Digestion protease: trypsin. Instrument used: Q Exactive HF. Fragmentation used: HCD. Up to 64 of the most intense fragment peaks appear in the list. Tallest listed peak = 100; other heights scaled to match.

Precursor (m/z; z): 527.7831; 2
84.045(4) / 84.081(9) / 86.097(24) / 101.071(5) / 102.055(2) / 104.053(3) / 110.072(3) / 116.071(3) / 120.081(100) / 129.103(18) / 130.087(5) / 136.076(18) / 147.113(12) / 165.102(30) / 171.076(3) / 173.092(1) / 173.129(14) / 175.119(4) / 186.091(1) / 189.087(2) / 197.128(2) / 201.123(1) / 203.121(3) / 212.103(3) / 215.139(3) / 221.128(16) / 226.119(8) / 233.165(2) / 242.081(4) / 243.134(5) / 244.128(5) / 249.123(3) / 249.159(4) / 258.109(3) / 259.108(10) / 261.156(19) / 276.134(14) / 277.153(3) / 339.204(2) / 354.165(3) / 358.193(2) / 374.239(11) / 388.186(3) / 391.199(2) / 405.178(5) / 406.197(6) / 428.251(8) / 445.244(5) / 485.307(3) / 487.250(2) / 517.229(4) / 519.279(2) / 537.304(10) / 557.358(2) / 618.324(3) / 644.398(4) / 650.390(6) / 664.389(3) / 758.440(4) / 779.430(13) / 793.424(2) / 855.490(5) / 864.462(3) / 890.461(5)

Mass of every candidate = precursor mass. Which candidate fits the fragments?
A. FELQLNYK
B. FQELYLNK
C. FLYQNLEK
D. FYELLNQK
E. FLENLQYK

Choice B, FQELYLNK. Matching the b and y ions to the spectrum gives 2 for A, 8 for B, 2 for C, 1 for D and 2 for E.

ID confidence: 99%
Annotated peaks: 84.05 (immonium E-18), 84.08 (immonium K-17), 86.10 (immonium L/I), 101.07 (immonium Q), 102.06 (immonium E), 120.08 (immonium F), 129.10 (y1-18), 130.09 (y1-17), 136.08 (immonium Y), 147.11 (y1), 215.14 (int EL-28), 243.13 (int EL), 244.13 (y2-17), 249.16 (int LY-28), 258.11 (int QE), 259.11 (b2-17), 261.16 (y2), 276.13 (b2), 277.15 (int LY), 374.24 (y3), 388.19 (int ELY-18), 391.20 (int YLN), 405.18 (b3), 406.20 (int ELY), 445.24 (y7-18^2), 519.28 (int ELYL), 537.30 (y4), 650.39 (y5), 779.43 (y6), 890.46 (y7-17)